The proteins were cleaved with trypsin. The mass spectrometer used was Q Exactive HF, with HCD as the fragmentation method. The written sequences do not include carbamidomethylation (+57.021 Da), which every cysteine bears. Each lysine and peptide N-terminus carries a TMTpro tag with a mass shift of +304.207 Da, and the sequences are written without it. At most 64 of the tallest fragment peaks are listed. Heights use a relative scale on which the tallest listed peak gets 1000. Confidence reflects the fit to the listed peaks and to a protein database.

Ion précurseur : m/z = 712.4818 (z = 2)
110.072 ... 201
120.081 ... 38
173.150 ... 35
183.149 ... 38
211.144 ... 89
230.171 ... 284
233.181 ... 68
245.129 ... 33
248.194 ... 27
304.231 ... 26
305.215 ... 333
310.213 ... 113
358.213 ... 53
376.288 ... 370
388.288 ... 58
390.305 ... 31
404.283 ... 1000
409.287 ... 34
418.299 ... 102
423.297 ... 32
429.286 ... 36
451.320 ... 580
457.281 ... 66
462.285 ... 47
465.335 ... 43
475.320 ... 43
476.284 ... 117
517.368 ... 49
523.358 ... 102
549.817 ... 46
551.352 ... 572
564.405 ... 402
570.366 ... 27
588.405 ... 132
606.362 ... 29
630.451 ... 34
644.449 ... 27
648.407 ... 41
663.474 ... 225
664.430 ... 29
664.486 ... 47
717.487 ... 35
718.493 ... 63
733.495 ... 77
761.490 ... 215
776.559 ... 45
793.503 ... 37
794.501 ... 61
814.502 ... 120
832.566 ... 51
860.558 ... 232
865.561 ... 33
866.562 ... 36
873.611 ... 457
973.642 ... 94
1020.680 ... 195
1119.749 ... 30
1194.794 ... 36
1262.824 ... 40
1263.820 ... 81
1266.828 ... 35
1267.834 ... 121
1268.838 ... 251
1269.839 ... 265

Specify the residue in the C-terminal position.
K (lysine).

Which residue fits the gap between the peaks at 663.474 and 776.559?
The gap equals 113.085 and corresponds to leucine or isoleucine (L/I), which has a residue mass of 113.084.

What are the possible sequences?
VFPLVIK, 99%

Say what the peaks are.
  120.081 imm F
  183.149 internal PL-CO
  211.144 internal PL
  245.129 internal FP
  305.215 intact tag
  310.213 internal PLV
  358.213 internal FPL
  376.288 a(1)+
  404.283 b(1)+
  423.297 internal PLVI
  451.320 y(1)+
  457.281 internal FPLV
  523.358 a(2)+
  551.352 b(2)+
  564.405 y(2)+
  648.407 b(3)+
  663.474 y(3)+
  733.495 a(4)+
  761.490 b(4)+
  776.559 y(4)+
  832.566 a(5)+
  860.558 b(5)+
  873.611 y(5)+
  973.642 b(6)+
  1020.680 y(6)+

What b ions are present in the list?
b1, b2, b3, b4, b5 and b6.